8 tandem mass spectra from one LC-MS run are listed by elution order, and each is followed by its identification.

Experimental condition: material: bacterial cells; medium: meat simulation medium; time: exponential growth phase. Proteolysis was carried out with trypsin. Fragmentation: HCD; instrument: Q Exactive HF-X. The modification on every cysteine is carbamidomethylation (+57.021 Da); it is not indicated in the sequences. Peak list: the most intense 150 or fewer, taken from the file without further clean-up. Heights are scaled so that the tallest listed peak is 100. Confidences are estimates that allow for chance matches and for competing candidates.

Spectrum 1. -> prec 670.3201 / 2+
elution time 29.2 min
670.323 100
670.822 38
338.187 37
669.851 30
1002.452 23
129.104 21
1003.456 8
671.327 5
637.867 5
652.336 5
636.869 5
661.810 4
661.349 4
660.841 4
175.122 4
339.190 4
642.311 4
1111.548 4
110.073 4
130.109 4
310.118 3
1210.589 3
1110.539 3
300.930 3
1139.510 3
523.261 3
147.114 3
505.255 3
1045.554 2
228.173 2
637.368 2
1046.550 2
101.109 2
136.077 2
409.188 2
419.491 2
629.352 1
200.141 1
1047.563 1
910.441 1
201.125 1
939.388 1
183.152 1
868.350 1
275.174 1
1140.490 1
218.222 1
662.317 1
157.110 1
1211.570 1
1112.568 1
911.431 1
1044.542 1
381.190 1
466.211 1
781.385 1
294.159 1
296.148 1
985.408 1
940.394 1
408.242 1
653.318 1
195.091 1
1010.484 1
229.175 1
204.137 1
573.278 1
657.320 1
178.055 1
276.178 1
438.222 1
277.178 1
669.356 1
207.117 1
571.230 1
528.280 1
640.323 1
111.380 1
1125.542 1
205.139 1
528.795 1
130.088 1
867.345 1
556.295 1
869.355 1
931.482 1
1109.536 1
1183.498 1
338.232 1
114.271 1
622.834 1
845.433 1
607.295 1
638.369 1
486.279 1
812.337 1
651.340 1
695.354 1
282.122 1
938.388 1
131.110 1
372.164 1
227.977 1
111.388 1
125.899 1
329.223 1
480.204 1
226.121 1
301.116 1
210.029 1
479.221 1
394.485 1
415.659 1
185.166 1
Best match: RELEEETDYR - good, 90%
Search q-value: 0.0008
Peak annotations: Y immonium (136.077); y(1)-H2O+ (157.110); y(1)+ (175.122); y(2)+ (338.187); y(2)+ isotope (339.190); b(4)+ (528.280); b(5)+ (657.320); precursor-NH3++ (661.810); precursor-NH3++ isotope (662.317); y(6)+ (812.337); b(8)-NH3+ (985.408); b(8)+ (1002.452); b(8)+ isotope (1003.456); y(9)+ (1183.498)

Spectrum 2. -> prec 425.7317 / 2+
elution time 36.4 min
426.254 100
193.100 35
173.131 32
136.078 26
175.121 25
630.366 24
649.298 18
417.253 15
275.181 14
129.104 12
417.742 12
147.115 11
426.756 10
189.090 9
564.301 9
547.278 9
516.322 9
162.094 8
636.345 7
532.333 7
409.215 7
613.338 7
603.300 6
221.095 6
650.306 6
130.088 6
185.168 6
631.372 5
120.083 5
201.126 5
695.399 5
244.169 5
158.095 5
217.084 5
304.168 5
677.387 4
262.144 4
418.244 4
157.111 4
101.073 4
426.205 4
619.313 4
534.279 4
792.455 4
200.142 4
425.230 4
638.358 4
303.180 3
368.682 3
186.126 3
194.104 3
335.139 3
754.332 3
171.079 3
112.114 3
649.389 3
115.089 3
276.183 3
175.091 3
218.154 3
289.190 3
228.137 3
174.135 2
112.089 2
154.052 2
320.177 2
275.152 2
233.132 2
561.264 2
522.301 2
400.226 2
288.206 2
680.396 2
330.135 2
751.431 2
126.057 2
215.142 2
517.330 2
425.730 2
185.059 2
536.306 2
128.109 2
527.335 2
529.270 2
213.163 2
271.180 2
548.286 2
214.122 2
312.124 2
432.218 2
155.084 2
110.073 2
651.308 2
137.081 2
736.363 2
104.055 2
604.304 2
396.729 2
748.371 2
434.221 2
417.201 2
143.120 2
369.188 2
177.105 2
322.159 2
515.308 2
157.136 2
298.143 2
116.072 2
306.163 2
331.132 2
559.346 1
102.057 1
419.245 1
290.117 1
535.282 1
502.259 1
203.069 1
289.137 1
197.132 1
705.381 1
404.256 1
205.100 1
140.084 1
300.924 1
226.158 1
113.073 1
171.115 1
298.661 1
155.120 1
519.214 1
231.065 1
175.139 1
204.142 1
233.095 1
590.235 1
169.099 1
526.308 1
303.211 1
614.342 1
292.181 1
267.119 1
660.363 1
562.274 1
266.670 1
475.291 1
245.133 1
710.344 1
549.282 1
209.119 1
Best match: GYNVLER - firm, 99%
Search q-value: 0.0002
Peak annotations: E immonium (102.057); R-NH3 immonium (112.089); Y immonium (136.078); Y immonium isotope (137.081); y(1)-H2O+ (157.111); y(1)-NH3+ (158.095); y(1)+ (175.121); a(2)+ (193.100); a(2)+ isotope (194.104); b(2)+ (221.095); y(2)+ (304.168); b(3)+ (335.139); y(3)-NH3+ (400.226); y(3)+ (417.253); precursor++ (425.730); y(4)+ (516.322); y(4)+ isotope (517.330); y(5)-NH3+ (613.338); y(5)-NH3+ isotope (614.342); y(5)+ (630.366); y(5)+ isotope (631.372)
Another precursor seems to contribute: SENIFDK [z=2] - y(1)+ (147.115); b(2)+ (217.084); y(2)+ (262.144); b(3)+ (331.132); y(3)+ (409.215); y(4)+ (522.301); y(5)+ (636.345)

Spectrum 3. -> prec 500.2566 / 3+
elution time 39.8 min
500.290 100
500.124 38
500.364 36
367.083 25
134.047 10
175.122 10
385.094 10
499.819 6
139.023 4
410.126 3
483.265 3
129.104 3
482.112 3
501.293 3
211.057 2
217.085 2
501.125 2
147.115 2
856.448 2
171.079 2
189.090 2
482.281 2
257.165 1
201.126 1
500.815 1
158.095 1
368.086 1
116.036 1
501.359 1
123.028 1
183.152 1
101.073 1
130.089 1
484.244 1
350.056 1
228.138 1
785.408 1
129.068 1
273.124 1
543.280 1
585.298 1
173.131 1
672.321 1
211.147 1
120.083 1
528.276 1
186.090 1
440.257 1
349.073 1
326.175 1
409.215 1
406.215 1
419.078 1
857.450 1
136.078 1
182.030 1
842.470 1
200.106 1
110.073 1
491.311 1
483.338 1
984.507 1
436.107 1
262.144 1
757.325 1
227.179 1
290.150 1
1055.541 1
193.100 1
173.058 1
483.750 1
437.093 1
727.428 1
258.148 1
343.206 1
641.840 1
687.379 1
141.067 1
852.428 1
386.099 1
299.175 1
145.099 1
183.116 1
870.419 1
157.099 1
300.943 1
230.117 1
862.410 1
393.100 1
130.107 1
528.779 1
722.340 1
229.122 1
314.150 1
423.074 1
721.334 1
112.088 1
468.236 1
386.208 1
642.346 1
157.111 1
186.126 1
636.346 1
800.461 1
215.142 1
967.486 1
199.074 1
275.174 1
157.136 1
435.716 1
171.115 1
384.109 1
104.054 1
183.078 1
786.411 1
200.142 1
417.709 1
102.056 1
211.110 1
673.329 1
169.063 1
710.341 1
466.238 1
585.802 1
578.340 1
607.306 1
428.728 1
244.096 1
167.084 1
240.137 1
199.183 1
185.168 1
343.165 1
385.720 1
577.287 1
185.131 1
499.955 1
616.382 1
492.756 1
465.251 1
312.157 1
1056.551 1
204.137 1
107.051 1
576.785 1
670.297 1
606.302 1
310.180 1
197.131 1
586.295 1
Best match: TDLNAQALEHMQK - good, 90%
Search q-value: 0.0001; Species: Brochothrix thermosphacta
Peak annotations: Q immonium (101.073); E immonium (102.056); M immonium (104.054); H immonium (110.073); y(1)-H2O+ (129.104); y(1)-NH3+ (130.089); y(1)-H2O+ isotope (130.107); y(1)+ (147.115); a(2)+ (189.090); b(2)-H2O+ (199.074); b(2)+ (217.085); y(2)-H2O+ (257.165); y(2)-NH3+ (258.148); y(2)+ (275.174); b(3)-H2O+ (312.157); y(3)+ (406.215); y(7)++ (428.728); y(8)-H2O++ (483.750); y(8)-NH3++ (484.244); y(8)++ (492.756); y(9)++ (528.276); y(9)++ isotope (528.779); y(4)+ (543.280); y(10)-NH3++ (576.785); y(10)-NH3++ isotope (577.287); y(10)++ (585.298); y(10)++ isotope (585.802); y(11)++ (641.840); y(11)++ isotope (642.346); y(5)+ (672.321); y(5)+ isotope (673.329); y(6)+ (785.408); y(6)+ isotope (786.411); y(7)+ (856.448); y(7)+ isotope (857.450); y(8)-NH3+ (967.486); y(8)+ (984.507); y(9)+ (1055.541); y(9)+ isotope (1056.551)

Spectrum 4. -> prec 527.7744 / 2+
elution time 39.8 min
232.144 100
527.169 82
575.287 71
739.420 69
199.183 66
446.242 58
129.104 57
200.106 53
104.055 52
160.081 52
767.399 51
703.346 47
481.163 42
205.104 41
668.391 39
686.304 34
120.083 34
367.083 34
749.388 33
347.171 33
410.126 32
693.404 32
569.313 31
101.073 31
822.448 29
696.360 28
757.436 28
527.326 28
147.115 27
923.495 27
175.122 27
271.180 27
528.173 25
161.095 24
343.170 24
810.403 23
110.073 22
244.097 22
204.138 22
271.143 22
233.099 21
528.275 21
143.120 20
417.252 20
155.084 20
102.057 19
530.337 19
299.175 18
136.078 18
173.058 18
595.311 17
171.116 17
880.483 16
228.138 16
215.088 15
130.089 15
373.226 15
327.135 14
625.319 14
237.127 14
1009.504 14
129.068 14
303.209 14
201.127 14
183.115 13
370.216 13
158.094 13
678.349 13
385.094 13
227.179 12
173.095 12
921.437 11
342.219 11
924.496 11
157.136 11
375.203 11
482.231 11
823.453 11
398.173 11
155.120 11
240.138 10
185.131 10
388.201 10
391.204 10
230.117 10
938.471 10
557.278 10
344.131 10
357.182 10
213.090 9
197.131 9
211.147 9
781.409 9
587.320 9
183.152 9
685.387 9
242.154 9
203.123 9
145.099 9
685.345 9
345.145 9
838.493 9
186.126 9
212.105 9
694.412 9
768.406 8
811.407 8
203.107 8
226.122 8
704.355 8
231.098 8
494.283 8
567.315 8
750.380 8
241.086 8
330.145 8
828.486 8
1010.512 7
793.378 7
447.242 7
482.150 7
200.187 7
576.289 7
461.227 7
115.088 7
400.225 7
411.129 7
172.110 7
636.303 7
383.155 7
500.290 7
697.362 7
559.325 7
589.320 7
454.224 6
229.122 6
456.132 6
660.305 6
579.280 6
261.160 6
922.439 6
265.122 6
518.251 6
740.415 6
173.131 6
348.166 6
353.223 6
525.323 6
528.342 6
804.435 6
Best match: MTEYLNVGK - firm, 99%
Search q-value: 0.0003; Species: Brochothrix thermosphacta
Peak annotations: E immonium (102.057); M immonium (104.055); y(1)-H2O+ (129.104); y(1)-NH3+ (130.089); Y immonium (136.078); y(1)+ (147.115); y(2)-H2O+ (186.126); y(2)+ (204.138); a(2)+ (205.104); b(2)-H2O+ (215.088); b(2)+ (233.099); y(3)+ (303.209); b(3)-H2O+ (344.131); y(4)-NH3+ (400.225); y(4)+ (417.252); y(5)+ (530.337); y(6)+ (693.404); y(6)+ isotope (694.412); y(7)-H2O+ (804.435); y(7)+ (822.448); y(7)+ isotope (823.453); y(8)+ (923.495); y(8)+ isotope (924.496)

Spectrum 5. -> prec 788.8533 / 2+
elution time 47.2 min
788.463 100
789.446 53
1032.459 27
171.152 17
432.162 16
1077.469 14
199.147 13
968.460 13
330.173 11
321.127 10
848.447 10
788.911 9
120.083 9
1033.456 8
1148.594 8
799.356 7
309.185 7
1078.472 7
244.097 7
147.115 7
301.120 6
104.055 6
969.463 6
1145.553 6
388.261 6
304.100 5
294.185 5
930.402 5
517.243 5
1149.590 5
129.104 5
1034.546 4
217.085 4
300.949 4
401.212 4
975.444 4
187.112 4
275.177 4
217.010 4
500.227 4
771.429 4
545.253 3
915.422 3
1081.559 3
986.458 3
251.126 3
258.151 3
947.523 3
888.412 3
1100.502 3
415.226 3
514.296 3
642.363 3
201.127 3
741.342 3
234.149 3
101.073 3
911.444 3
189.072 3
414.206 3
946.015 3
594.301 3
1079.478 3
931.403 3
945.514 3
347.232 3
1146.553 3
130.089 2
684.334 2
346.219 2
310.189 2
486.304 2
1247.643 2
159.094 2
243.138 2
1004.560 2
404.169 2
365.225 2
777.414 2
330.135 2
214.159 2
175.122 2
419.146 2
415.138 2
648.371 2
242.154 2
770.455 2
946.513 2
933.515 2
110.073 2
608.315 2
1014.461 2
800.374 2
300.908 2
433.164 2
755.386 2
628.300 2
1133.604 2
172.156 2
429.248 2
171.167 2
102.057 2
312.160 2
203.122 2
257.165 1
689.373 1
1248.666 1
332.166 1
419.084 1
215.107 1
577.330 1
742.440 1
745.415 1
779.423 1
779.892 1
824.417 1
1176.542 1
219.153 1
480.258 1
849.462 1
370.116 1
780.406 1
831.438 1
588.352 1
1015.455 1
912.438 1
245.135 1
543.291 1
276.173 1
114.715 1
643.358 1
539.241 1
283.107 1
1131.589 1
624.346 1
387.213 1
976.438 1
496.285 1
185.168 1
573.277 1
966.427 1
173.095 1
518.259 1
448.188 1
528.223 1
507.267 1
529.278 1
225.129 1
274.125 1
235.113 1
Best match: MGDQIGSFM[Oxidation]NDAFK - firm, 99%
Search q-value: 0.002
Peak annotations: Q immonium (101.073); M immonium (104.055); F immonium (120.083); y(1)-H2O+ (129.104); y(1)-NH3+ (130.089); y(1)+ (147.115); b(2)+ (189.072); int. IGS (258.151); y(2)-H2O+ (276.173); y(2)+ (294.185); int. GDQ (301.120); b(3)+ (304.100); y(3)+ (365.225); a(4)+ (404.169); int. GDQI (414.206); b(4)-NH3+ (415.138); b(4)+ (432.162); b(4)+ isotope (433.164); int. NDAF (448.188); y(4)+ (480.258); b(5)-NH3+ (528.223); b(5)+ (545.253); y(10)++ (573.277); y(5)+ (594.301); y(11)-H2O++ (628.300); y(6)+ (741.342); y(7)+ (888.412); y(8)-CH4SO+ (911.444); y(9)-CH4SO+ (968.460); y(9)-CH4SO+ isotope (969.463); y(8)+ (975.444); y(9)-H2O+ (1014.461); y(9)-H2O+ isotope (1015.455); y(9)+ (1032.459); b(10)-CH4SO+ (1033.456); y(10)+ (1145.553); y(10)+ isotope (1146.553)

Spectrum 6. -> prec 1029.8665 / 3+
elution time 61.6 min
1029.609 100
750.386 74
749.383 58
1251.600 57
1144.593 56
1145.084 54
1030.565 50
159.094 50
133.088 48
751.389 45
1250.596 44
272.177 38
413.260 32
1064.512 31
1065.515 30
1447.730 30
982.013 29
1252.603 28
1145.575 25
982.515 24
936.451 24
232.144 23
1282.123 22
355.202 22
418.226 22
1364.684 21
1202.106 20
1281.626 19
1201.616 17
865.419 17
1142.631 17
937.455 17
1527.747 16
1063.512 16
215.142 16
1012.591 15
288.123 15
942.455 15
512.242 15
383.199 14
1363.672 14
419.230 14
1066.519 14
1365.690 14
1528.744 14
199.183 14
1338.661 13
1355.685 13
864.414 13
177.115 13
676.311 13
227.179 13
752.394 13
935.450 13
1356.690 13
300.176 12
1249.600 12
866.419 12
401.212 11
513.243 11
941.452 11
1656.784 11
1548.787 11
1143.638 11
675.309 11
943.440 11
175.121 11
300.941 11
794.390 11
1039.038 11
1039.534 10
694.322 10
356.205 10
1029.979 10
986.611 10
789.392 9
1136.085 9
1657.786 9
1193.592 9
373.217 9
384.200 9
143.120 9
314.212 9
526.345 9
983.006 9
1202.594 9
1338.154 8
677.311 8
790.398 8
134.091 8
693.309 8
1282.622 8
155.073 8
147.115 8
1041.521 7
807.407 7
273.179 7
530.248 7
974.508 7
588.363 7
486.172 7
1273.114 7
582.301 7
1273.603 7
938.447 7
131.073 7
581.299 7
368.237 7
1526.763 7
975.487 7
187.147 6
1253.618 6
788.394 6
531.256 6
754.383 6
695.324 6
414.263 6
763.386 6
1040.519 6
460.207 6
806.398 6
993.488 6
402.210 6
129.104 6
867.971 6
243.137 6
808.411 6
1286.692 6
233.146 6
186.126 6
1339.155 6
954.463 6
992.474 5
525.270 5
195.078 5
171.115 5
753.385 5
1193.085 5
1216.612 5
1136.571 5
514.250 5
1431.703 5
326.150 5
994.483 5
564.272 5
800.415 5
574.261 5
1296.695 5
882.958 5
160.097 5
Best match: ILWLCNPNNPTGTYFSHEELINVLSR - good, 90%
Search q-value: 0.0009; Species: Brochothrix thermosphacta
Peak annotations: W immonium (159.094); W immonium isotope (160.097); y(1)+ (175.121); a(2)+ (199.183); b(2)+ (227.179); b(3)+ (413.260); b(3)+ isotope (414.263); b(4)+ (526.345); b(6)+ (800.415); y(15)++ (882.958); y(17)++ (982.013); y(17)++ isotope (982.515); y(18)++ (1039.038); y(18)++ isotope (1039.534); y(20)++ (1144.593); y(21)-NH3++ (1193.085); y(21)-NH3++ isotope (1193.592); y(21)++ (1201.616); y(22)-NH3++ (1273.114); y(22)++ (1281.626); y(22)++ isotope (1282.123); y(22)++ 2nd isotope (1282.622); y(11)+ (1296.695); y(23)++ (1338.154); y(23)++ isotope (1338.661); y(23)++ 2nd isotope (1339.155); b(12)-NH3+ (1363.672); b(12)-NH3+ isotope (1364.684); b(12)-NH3+ 2nd isotope (1365.690)

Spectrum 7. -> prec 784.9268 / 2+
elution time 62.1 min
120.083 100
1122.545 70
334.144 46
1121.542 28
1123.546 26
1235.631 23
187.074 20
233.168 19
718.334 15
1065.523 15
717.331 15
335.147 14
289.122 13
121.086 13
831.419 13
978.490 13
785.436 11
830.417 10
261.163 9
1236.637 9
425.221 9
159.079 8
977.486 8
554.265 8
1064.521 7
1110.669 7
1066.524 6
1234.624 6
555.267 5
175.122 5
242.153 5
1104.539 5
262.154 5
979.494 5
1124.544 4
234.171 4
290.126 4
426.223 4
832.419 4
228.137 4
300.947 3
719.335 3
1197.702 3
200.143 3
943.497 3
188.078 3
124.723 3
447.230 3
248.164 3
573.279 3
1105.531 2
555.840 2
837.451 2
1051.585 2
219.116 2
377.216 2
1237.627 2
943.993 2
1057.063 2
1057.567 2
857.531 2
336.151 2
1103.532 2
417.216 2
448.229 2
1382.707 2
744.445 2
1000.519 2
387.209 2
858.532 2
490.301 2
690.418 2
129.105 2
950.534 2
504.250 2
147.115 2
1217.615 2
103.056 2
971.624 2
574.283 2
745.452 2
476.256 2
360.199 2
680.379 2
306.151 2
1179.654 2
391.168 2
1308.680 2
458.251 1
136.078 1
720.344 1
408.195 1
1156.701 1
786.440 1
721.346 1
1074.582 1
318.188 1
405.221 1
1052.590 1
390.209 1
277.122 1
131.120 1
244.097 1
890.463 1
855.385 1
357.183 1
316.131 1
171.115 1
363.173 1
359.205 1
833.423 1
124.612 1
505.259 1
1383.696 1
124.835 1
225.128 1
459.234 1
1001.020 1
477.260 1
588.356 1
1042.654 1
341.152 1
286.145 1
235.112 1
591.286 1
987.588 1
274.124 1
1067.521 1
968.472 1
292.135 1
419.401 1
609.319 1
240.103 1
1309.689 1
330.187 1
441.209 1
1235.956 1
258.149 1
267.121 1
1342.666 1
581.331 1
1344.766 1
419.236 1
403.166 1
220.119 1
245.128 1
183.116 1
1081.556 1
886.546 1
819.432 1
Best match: LFEQTLM[Oxidation]SLLETK - firm, 99%
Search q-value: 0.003
Peak annotations: F immonium (120.083); F immonium isotope (121.086); y(1)-H2O+ (129.105); y(1)+ (147.115); a(2)+ (233.168); a(2)+ isotope (234.171); y(2)+ (248.164); b(2)+ (261.163); b(3)+ (390.209); y(4)+ (490.301); y(6)+ (690.418); y(7)-H2O+ (819.432); y(7)+ (837.451); y(8)+ (950.534); y(9)-CH4SO+ (987.588); y(9)+ (1051.585); y(9)+ isotope (1052.590); y(10)+ (1179.654); y(11)+ (1308.680); y(11)+ isotope (1309.689)
Another precursor seems to contribute: DAFLGSFLYEYSR [z=2] - y(1)+ (175.122); b(2)+ (187.074); y(2)+ (262.154); b(3)+ (334.144); y(3)+ (425.221); b(4)+ (447.230); b(5)+ (504.250); y(4)+ (554.265); b(6)+ (591.286); y(5)+ (717.331); y(6)+ (830.417); y(7)+ (977.486); y(8)+ (1064.521); y(9)+ (1121.542); y(10)+ (1234.624)

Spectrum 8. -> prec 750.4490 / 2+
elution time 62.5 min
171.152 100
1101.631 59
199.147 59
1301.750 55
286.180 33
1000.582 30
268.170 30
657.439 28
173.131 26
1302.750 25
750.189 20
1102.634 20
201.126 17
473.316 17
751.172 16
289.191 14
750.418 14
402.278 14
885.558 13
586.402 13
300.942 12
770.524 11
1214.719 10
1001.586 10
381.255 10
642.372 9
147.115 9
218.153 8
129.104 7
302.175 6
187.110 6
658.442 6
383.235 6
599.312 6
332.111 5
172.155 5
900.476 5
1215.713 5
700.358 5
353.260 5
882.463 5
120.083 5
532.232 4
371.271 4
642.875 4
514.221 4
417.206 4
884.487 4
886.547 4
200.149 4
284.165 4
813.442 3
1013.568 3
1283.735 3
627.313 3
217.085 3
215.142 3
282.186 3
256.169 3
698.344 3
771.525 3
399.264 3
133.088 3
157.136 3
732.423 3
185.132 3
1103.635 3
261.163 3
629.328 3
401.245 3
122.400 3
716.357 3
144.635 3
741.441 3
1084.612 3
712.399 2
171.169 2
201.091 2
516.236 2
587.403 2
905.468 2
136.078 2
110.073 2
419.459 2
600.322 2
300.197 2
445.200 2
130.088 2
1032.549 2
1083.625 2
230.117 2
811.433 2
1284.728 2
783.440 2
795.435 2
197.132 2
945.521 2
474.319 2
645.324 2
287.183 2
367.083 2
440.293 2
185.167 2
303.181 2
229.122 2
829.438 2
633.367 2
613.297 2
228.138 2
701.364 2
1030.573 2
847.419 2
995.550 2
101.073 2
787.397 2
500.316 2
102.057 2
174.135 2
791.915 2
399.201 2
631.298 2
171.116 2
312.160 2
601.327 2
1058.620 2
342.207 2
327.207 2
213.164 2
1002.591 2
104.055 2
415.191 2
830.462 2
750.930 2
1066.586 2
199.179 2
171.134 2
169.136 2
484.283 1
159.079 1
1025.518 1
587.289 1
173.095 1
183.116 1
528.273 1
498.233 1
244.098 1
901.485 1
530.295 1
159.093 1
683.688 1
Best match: VVSLTDDIALALAAK - firm, 99%
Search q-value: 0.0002
Peak annotations: y(1)-H2O+ (129.104); y(1)-NH3+ (130.088); y(1)+ (147.115); int. IA-CO (157.136); a(2)+ (171.152); a(2)+ isotope (172.155); int. IA (185.132); int. VS (187.110); int. LT-H2O (197.132); b(2)+ (199.147); b(2)+ isotope (200.149); y(2)-NH3+ (201.126); int. LT (215.142); int. TD (217.085); y(2)+ (218.153); int. DI (229.122); int. ALA (256.169); b(3)-H2O+ (268.170); int. VSL-H2O (282.186); int. SLT-H2O (284.165); b(3)+ (286.180); b(3)+ isotope (287.183); y(3)+ (289.191); int. VSL (300.197); int. SLT (302.175); int. SLT isotope (303.181); int. ALAA (327.207); int. TDD (332.111); a(4)+ (371.271); b(4)-H2O+ (381.255); b(4)+ (399.264); int. VSLT (401.245); y(4)+ (402.278); int. DDIA (415.191); int. SLTD (417.206); int. LTDD (445.200); y(5)+ (473.316); y(5)+ isotope (474.319); b(5)+ (500.316); y(6)+ (586.402); y(6)+ isotope (587.403); y(13)-H2O++ (642.372); y(13)-H2O++ isotope (642.875); y(7)+ (657.439); y(7)+ isotope (658.442); precursor-H2O++ (741.441); y(8)+ (770.524); y(8)+ isotope (771.525); y(9)+ (885.558); y(10)+ (1000.582); y(10)+ isotope (1001.586); y(10)+ 2nd isotope (1002.591); y(11)-H2O+ (1083.625); y(11)-NH3+ (1084.612); y(11)+ (1101.631); y(11)+ isotope (1102.634); y(11)+ 2nd isotope (1103.635); y(12)+ (1214.719); y(12)+ isotope (1215.713); y(13)-H2O+ (1283.735); y(13)-H2O+ isotope (1284.728); y(13)+ (1301.750); y(13)+ isotope (1302.750)